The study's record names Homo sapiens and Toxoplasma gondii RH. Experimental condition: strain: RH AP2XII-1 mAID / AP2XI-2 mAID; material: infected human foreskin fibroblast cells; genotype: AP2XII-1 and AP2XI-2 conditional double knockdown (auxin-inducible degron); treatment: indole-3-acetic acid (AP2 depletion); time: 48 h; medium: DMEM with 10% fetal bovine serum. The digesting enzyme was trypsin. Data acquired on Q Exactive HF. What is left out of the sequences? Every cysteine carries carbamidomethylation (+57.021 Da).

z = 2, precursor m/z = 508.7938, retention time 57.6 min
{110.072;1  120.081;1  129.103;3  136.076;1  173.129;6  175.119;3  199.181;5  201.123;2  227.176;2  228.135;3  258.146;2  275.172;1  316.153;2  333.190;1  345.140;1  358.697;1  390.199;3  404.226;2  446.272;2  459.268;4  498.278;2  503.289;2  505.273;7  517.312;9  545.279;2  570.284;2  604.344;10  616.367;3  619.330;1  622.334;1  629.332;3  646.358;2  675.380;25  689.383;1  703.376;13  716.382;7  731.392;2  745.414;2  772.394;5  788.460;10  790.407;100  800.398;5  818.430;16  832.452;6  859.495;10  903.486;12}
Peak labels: {"y1 +R": 175.119, "y3 +SA": 333.190, "y4 +L": 446.272, "y5 +A": 517.312, "y6 +E": 646.358, "y7 +G": 703.376, "y8 +S": 790.407, "y9 +L": 903.486, "b2 +LL": 227.176, "y6-NH3": 629.332, "y8-H2O": 772.394, "a2": 199.181, "int LS-CO": 173.129, "int LS": 201.123, "int LSG": 258.146, "int SGEA": 345.140}
Candidate sequences:
- LLSGEALSAR - 0.99
Mods: none
Backbone bonds with an ion: 8 of 9
Protein's organism: Toxoplasma gondii